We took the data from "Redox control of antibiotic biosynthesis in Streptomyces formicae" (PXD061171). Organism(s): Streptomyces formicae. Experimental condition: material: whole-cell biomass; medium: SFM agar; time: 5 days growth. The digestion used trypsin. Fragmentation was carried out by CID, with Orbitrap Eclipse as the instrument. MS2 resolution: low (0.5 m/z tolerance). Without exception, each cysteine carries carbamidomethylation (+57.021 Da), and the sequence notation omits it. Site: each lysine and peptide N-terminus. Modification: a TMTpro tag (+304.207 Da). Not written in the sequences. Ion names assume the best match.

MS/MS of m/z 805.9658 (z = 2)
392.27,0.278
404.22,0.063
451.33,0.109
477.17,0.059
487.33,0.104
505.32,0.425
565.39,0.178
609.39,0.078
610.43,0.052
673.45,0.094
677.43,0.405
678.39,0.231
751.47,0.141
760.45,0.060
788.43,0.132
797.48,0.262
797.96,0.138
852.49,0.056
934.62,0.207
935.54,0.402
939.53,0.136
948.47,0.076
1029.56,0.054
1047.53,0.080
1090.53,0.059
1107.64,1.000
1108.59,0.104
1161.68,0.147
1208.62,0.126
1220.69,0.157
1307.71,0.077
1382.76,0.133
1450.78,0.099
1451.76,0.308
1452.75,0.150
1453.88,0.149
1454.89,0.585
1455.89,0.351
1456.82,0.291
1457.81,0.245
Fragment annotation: y_1 at 451.33, y_3 at 609.39, y_6 at 934.62, b_1 at 404.22, b_2 at 505.32, b_4 at 677.43, b_2-H2O at 487.33, a_2 at 477.17, b_4 isotope at 678.39
Top candidate: VTGDPVESAK
Assignment confidence: 99%
PTMs: only the fixed ones
Elemental formula: C58[13C]14H121N13[15N]4O23
Theoretical neutral mass: 1609.9172 Da
Explained intensity: 22%
Protein: Large ribosomal subunit protein uL10 (rplJ, A0A291QDV6)
Order not fixed by the main ion series: G3-D4, P5-E7, S8-A9